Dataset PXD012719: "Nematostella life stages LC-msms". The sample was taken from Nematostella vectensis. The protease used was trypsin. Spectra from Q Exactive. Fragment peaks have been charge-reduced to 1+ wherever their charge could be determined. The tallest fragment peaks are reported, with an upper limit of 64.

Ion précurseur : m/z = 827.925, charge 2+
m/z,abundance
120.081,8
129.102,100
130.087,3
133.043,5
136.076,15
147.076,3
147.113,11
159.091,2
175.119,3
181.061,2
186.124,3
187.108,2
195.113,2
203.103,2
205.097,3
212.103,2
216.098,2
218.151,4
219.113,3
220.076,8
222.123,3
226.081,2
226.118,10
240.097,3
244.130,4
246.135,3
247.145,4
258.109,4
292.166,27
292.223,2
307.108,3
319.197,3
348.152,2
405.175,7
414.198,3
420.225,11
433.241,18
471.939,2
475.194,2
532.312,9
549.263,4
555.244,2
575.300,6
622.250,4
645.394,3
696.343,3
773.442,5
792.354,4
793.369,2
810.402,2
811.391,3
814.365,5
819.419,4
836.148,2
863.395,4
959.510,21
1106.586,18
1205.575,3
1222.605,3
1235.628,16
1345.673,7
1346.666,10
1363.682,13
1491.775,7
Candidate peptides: {"YKQEFGEQLLNSAK": 0.99}
Elemental formula: C74H115N19O24; Share of listed intensity explained: 69%; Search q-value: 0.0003; Organism: Nematostella vectensis; Observed mass: 1653.835 Da; Residues the ladder does not order: G6-E7, L10-S12
Identified fragments: 120.081 [F immonium], 129.102 [y1-H2O], 130.087 [y1-NH3], 136.076 [Y immonium], 147.113 [y1], 205.097 [internal FG], 218.151 [y2], 240.097 [internal QE-H2O], 258.109 [internal QE], 292.166 [b2], 405.175 [internal QEF], 420.225 [b3], 532.312 [y5], 549.263 [b4], 645.394 [y6], 696.343 [b5], 773.442 [y7], 819.419 [p-NH3^2+], 959.510 [y9], 1106.586 [y10], 1235.628 [y11], 1345.673 [y12-H2O], 1346.666 [y12-NH3], 1363.682 [y12], 1491.775 [y13]